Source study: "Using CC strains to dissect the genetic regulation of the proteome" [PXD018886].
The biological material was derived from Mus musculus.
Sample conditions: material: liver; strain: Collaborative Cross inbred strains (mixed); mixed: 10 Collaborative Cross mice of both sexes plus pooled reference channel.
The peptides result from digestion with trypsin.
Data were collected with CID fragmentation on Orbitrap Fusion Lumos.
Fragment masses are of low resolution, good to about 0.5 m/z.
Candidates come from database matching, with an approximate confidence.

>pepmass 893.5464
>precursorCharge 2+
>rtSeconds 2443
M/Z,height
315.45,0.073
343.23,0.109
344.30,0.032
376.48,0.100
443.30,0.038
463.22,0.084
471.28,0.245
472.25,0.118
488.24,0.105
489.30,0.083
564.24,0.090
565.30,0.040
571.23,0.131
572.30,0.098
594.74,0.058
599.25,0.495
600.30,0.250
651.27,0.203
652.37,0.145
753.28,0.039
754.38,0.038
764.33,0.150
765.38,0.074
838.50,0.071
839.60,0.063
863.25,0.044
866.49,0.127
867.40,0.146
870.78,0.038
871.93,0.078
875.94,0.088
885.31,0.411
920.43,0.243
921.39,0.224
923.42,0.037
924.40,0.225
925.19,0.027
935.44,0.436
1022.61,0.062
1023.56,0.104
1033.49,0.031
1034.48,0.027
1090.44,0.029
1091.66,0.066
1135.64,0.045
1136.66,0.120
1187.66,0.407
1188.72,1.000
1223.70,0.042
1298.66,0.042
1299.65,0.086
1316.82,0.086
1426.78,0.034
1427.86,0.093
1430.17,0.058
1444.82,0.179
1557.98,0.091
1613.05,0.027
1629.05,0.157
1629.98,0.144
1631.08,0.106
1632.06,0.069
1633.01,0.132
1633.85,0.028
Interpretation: (tmt)-IQQPGIGVISTSK(tmt) (99%)
Modifications: a TMT 6/10/11-plex tag on the N-terminus and a TMT 6/10/11-plex tag on K13
Monoisotopic mass: 1785.0766 Da
Precursor error: +0.9 ppm
Cleavages seen: 10 of 12
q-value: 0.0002
Interpreted peaks: y2 463.22, y3 564.24, y4 651.27, y5 764.33, y7 920.43, y8 1033.49, y10 1187.66, y10^2 594.74, b1 343.23, b2 471.28, b3 599.25, b5 753.28, b6 866.49, b7 923.42, b8 1022.61, b9 1135.64, y11-17 1298.66, y12-17 1426.78, a2 443.30, a3 571.23, a6 838.50, precursor-17^2 885.31, y3 isotope 565.30, b3 isotope 600.30, y5 isotope 765.38